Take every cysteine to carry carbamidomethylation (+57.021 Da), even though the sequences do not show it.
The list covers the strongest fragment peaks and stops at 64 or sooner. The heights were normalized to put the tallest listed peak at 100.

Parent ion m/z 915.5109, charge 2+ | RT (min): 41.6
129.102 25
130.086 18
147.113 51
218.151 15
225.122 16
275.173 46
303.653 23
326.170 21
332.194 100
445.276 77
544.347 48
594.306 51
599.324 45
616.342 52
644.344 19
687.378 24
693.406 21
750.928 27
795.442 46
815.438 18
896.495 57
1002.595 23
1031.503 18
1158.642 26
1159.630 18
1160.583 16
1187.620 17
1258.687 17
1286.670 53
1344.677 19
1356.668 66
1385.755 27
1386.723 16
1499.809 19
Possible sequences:
* LTDDVQRPYVVVLGGAK (prob. 0.99)
Precursor error: +1.4 ppm
Explained intensity: 53%
Bonds covered: 10 of 16
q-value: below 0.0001
Protein: Phosphoglycerate kinase (pgk, A0A9R0NVD3)
Position in protein: 190-206
Neutral mass: 1829.007 Da
Stretches of unproven order: L1-D3, V5-R7, P8-V10
Peak assignments:
mz,ion
147.113,y1 +K
218.151,y2 +A
275.173,y3 +G
332.194,y4 +G
445.276,y5 +L
544.347,y6 +V
1002.595,y10
693.406,y13^2 +VQR
750.928,y14^2 +D
1187.620,b10
594.306,b10^2
1286.670,b11 +V
1385.755,b12 +V
129.102,y1-18
130.086,y1-17

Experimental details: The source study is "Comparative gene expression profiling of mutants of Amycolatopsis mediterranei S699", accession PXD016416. This one is from Amycolatopsis mediterranei S699. Sample conditions: material: cells. The peptides come from proteins digested with trypsin. Data acquired on Q Exactive.